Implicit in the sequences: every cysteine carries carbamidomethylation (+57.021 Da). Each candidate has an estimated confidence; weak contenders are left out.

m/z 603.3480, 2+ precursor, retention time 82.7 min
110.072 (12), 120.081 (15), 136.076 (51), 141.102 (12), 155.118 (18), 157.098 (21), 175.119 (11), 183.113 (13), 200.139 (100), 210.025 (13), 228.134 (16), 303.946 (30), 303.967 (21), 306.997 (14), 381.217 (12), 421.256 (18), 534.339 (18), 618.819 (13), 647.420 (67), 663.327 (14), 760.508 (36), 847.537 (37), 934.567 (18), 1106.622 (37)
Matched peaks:
  120.081 immonium F
  157.098 b2
  175.119 y1
  421.256 y3
  534.339 y4
  647.420 y5
  760.508 y6
  847.537 y7
  934.567 y8
  1106.622 y10
Proposed peptide: VGDSSLLIFVR
How sure: 99%
Lower-ranked matches: -
Theoretical neutral mass: 1204.6816 Da
Precursor error: -0.1 ppm
Share of listed intensity explained: 45%
Bond coverage: 9 of 10
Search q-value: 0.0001
Protein's organism: Mus musculus
Observed mass: 1204.681 Da

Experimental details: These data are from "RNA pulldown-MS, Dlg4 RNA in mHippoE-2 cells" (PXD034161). Species of origin: Mus musculus. Peptides were generated by digestion with trypsin. MS used: Q Exactive HF.